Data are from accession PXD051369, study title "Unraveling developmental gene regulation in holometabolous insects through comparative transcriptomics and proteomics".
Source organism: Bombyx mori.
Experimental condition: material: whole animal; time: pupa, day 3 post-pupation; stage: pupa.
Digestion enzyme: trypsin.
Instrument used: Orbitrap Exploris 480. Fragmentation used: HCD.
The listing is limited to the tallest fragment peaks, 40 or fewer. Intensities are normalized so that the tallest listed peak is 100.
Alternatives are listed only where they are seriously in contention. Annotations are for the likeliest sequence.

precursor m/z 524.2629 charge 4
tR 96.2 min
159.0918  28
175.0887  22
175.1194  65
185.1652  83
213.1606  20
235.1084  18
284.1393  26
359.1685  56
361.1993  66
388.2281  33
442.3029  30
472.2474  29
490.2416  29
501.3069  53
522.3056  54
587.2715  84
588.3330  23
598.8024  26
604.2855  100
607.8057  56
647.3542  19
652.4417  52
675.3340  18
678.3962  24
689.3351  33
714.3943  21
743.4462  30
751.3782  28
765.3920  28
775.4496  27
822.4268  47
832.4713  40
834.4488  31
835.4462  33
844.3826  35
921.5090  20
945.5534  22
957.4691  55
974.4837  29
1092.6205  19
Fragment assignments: 159.0918 is immonium W; 175.1194 is y1; 359.1685 is b3; 361.1993 is y2; 472.2474 is b4; 490.2416 is y3; 598.8024 is b10-H2O²⁺; 604.2855 is y4; 607.8057 is b10²⁺; 689.3351 is b11²⁺; 844.3826 is b7; 957.4691 is b8
Top hit: RSDLDEQLKEYINEWR, probability 99%
PTMs: none
Theoretical neutral mass: 2093.0178 Da
Bonds covered: 10 of 15
Observed mass: 2093.022 Da
Stretches of unproven order: R1-D3, D5-Q7, K9-E10